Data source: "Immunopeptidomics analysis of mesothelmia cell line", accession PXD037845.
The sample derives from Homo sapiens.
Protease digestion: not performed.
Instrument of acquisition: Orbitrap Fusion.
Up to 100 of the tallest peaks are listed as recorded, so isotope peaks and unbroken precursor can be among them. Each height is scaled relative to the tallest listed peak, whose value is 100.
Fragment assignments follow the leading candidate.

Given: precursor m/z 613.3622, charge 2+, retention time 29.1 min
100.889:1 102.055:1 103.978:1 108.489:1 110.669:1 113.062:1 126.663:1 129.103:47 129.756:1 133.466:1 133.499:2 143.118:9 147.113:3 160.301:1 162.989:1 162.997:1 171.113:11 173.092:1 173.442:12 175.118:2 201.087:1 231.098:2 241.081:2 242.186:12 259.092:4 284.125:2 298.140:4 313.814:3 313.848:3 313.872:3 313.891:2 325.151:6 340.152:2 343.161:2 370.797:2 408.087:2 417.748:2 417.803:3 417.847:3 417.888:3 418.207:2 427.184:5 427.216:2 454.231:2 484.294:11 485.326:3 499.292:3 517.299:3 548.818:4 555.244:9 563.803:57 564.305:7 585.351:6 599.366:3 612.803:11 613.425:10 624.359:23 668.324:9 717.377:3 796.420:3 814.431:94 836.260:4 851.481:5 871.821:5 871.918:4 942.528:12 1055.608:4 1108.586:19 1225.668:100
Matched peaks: imm. E at 102.055, y1-H2O at 129.103, a2 at 143.118, y1 at 147.113, b2 at 171.113, y2-H2O at 242.186, PAE internal at 298.140, PAEE internal at 427.184, y4-H2O at 499.292, y4 at 517.299, PAEEQ internal at 555.244, PAEEQL internal at 668.324, y6 at 717.377, y7-H2O at 796.420, y7 at 814.431, y8 at 942.528, y9 at 1055.608
Top candidate: AVLKPAEEQLK
Confidence: near certain, 99%
Molecular formula: C55H96N14O17
Theoretical neutral mass: 1224.7078 Da
Precursor mass error: +1.7 ppm
Bonds covered: 6 of 10
Protein: Importin-11 (IPO11, Q9UI26)
Species: Homo sapiens